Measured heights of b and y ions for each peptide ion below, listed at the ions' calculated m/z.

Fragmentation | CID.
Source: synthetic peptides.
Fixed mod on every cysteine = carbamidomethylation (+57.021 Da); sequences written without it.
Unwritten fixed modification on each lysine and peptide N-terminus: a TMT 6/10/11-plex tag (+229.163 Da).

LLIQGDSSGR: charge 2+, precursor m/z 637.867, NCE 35
232.140 1 y2
319.172 1 y3
343.254 25 b1
406.204 86 y4
456.338 26 b2
521.231 2 y5
569.422 24 b3
578.253 11 y6
697.481 14 b4
706.311 11 y7
754.502 4 b5
819.396 20 y8
869.529 100 b6
932.480 38 y9
956.561 4 b7
1043.593 5 b8
1100.615 6 b9

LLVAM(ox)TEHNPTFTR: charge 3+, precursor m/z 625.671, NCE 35
343.254 15 b1
423.235 8 y3
436.722 77 y7 2+
456.338 23 b2
524.283 15 y4
551.767 8 y9 2+
555.407 85 b3
570.818 85 b8 2+
621.336 69 y5
710.338 8 y12 2+
726.890 15 b11 2+
735.378 100 y6
773.479 15 b5
872.437 54 y7
874.527 23 b6
1003.570 38 b7
1102.528 8 y9

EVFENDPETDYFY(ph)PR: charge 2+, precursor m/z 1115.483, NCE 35
359.213 3 b1
458.281 5 b2
515.201 3 y3
605.350 5 b3
662.270 2 y4
734.392 9 b4
748.790 1 y11 2+
825.333 35 y5
848.435 5 b5
886.846 3 y13 2+
936.380 1 y14 2+
940.360 5 y6
963.462 100 b6
1041.408 10 y7
1060.515 3 b7
1170.450 6 y8
1189.557 6 b8
1267.503 70 y9
1290.605 2 b9
1382.530 2 y10
1405.632 21 b10
1496.573 4 y11
1568.695 2 b11
1715.764 2 b12
1772.684 2 y13
1871.752 2 y14
1958.793 3 b13

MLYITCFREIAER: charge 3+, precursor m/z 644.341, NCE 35
304.162 1 y2
361.211 10 b1
375.199 5 y3
387.217 1 y6 2+
460.751 4 y7 2+
474.295 16 b2
488.283 13 y4
540.766 2 y8 2+
591.290 4 y9 2+
617.325 15 y5
637.358 19 b3
657.849 9 b8 2+
722.370 23 b9 2+
729.364 15 y11 2+
750.442 18 b4
778.912 14 b10 2+
785.906 23 y12 2+
814.431 33 b11 2+
851.490 23 b5
878.952 100 b12 2+
920.495 2 y7
1011.520 3 b6
1158.589 1 b7

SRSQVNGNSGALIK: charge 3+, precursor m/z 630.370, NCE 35
237.155 2 b2 2+
280.671 2 b3 2+
317.202 2 b1
344.701 4 b4 2+
376.276 78 y1
394.235 3 b5 2+
409.271 1 y6 2+
451.256 12 b6 2+
466.292 7 y7 2+
473.303 4 b2
479.767 8 b7 2+
489.360 99 y2
494.803 3 y8 2+
536.788 54 b8 2+
551.825 4 y9 2+
560.335 4 b3
580.305 28 b9 2+
601.359 6 y10 2+
602.444 71 y3
608.815 86 b10 2+
644.334 94 b11 2+
665.388 2 y11 2+
673.481 21 y4
688.394 7 b4
700.876 100 b12 2+
708.904 1 y12 2+
730.502 41 y5
757.418 37 b13 2+
787.462 14 b5
817.534 20 y6
901.505 7 b6
931.577 4 y7
958.527 11 b7
988.599 6 y8
1072.570 5 b8
1102.642 14 y9
1159.602 2 b9
1287.660 6 b11
1400.744 4 b12
1513.828 2 b13

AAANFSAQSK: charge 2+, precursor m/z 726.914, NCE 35
301.207 14 b1
372.244 13 b2
375.221 1 y5 2+
376.276 23 y1
443.282 12 b3
463.308 16 y2
505.777 3 y7 2+
541.296 3 y8 2+
557.324 18 b4
591.366 13 y3
662.403 25 y4
704.393 100 b5
749.435 19 y5
791.425 12 b6
862.462 10 b7
896.504 12 y6
990.521 11 b8
1010.547 24 y7
1077.553 7 b9
1081.584 16 y8
1152.621 16 y9

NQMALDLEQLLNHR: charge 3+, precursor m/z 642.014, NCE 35
270.156 1 y4 2+
312.178 15 y2
326.698 4 y5 2+
344.213 2 b1
426.221 50 y3
455.249 5 y7 2+
472.272 21 b2
511.791 27 y8 2+
539.305 77 y4
569.304 8 y9 2+
603.312 31 b3
625.846 6 y10 2+
652.389 44 y5
661.365 1 y11 2+
674.349 64 b4
780.448 47 y6
787.433 40 b5
875.461 14 b13 2+
902.460 100 b6
909.490 30 y7
1015.544 23 b7
1022.574 6 y8
1137.601 8 y9
1144.587 18 b8
1250.685 2 y10
1272.646 6 b9
1385.730 1 b10

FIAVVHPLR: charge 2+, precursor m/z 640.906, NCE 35
261.661 2 y4 2+
288.203 3 y2
377.239 49 b1
385.256 29 y3
396.248 1 y7 2+
448.781 20 b6 2+
452.790 1 y8 2+
490.323 50 b2
497.308 6 b7 2+
522.315 23 y4
553.850 13 b8 2+
561.360 40 b3
621.383 32 y5
660.428 43 b4
720.452 26 y6
759.497 87 b5
791.489 100 y7
896.556 61 b6
904.573 84 y8
993.608 5 b7
1106.692 31 b8

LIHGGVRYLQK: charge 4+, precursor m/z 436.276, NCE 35
297.202 15 b3 2+
321.541 1 b7 3+
325.713 4 b4 2+
343.254 6 b1
354.224 1 b5 2+
376.276 5 y1
403.758 2 b6 2+
413.591 2 b9 3+
456.338 33 b2
468.795 1 y5 2+
504.334 3 y2
518.329 3 y6 2+
546.840 13 y7 2+
575.351 100 y8 2+
619.882 1 b9 2+
643.880 2 y9 2+

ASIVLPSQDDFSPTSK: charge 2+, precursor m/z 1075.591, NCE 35
301.207 1 b1
376.276 3 y1
388.239 17 b2
463.308 2 y2
501.323 32 b3
600.392 62 b4
661.408 24 y4
713.476 74 b5
719.357 3 y11 2+
748.440 14 y5
775.899 2 y12 2+
895.509 34 y6
897.561 3 b7
1010.536 24 y7
1025.619 2 b8
1125.562 7 y8
1140.646 11 b9
1253.621 4 y9
1255.673 15 b10
1340.653 6 y10
1402.742 4 b11
1437.706 100 y11
1489.774 6 b12
1550.790 21 y12
1649.858 8 y13
1762.943 1 y14
1774.906 2 b15
1849.974 2 y15